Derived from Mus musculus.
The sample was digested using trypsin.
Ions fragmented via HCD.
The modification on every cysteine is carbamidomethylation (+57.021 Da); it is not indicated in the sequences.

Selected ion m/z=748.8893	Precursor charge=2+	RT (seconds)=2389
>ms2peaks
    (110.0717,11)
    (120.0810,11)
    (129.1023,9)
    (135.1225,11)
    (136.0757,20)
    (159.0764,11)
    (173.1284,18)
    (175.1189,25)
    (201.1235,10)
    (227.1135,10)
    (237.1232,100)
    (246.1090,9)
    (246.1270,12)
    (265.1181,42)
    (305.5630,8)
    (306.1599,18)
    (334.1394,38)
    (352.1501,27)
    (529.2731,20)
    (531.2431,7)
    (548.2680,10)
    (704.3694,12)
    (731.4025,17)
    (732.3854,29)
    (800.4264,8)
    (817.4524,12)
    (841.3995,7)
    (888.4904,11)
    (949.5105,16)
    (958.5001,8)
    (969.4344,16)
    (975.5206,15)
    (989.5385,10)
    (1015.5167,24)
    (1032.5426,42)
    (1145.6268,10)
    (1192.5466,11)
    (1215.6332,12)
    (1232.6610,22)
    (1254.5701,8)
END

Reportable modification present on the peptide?
Yes, this peptide has citrullination on R14.

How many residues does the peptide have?
It has 14 residues.

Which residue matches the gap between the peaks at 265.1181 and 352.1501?
Gap of 87.0320 observed, consistent with residue mass 87.0320 for serine (S).

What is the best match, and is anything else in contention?
TYSLGSALRPSTSR[Deamidated]
Probability: 0.90
Alternative assignments: none

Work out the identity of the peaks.
* 136.0757 = Y immonium
* 159.0764 = y1-17
* 173.1284 = int(SL-28)
* 201.1235 = int(SL)
* 237.1232 = a2
* 246.1090 = y2-17
* 265.1181 = b2
* 334.1394 = b3-18
* 352.1501 = b3
* 531.2431 = y5-17
* 548.2680 = y5
* 704.3694 = y6
* 800.4264 = y7-17
* 817.4524 = y7
* 888.4904 = y8
* 949.5105 = b9
* 958.5001 = y9-17
* 975.5206 = y9
* 1015.5167 = y10-17
* 1032.5426 = y10
* 1145.6268 = y11
* 1215.6332 = y12-17
* 1232.6610 = y12

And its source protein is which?
Vimentin (Vim, P20152), residues 37 to 50.

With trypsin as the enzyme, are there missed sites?
Missed sites: 0.

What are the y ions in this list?
y5, y6, y7, y8, y9, y10, y11 and y12.

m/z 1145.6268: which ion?
The peak at m/z 1145.6268 comes from y11, that is, the last 11 residues (LGSALRPSTSR), charge 1+.